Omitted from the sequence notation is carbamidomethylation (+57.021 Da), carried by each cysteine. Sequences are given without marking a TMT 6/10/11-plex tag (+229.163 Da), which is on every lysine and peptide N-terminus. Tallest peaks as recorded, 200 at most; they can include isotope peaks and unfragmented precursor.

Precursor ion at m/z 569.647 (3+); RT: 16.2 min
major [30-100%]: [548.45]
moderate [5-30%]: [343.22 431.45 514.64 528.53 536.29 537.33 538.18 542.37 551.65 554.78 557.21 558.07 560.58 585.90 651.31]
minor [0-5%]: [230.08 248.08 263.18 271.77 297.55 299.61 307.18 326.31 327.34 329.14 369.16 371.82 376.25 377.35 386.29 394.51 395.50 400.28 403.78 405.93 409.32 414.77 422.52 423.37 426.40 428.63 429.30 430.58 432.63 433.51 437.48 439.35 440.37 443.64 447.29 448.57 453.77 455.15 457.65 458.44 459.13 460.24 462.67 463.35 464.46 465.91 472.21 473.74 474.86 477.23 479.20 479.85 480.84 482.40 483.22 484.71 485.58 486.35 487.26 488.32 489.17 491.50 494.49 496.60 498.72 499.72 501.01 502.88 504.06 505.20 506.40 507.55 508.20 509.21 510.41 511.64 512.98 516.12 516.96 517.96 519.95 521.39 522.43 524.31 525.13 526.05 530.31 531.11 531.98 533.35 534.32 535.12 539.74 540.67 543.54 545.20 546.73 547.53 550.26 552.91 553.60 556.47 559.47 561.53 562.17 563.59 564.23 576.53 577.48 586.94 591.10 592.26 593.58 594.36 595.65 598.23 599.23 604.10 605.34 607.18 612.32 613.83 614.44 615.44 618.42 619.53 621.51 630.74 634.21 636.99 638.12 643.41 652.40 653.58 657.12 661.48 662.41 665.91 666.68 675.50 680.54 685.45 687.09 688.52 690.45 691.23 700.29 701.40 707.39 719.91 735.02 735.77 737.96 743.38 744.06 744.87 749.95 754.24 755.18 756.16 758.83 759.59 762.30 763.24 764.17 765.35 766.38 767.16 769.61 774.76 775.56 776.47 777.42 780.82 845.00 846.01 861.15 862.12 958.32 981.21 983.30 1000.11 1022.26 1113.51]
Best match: RPSDGNSGLM[Oxidation]AK
Match confidence: 0.95
Modifications: oxidation on M10
Chemical formula: C65[13C]8H125N19[15N]2O23S
Calculated mass: 1705.9187 Da
Bonds covered: 6 of 11
Protein's organism: Homo sapiens
Neutral mass: 1705.919 Da
Order not fixed by the main ion series: R1-D4, G5-S7
Fragment matches:
548.45  b_9-H2O++
560.58  y_9-H2O++
542.37  a_3
557.21  b_9++
343.22  b_4++
376.25  y_1
472.21  b_7++
501.01  b_8++
630.74  b_10++
447.29  y_2

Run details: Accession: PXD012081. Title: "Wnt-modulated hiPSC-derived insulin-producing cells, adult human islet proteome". Taxonomy: Homo sapiens. Recorded for this sample: run type: fraction series; material: hiPSC-derived pancreatic endocrine cells and adult pancreatic islets (mixed in TMT pool); extract: basic pH reversed-phase peptide fraction. Enzyme: trypsin. These are CID spectra acquired on Orbitrap Fusion. Expect fragment mass errors of up to 0.5 m/z.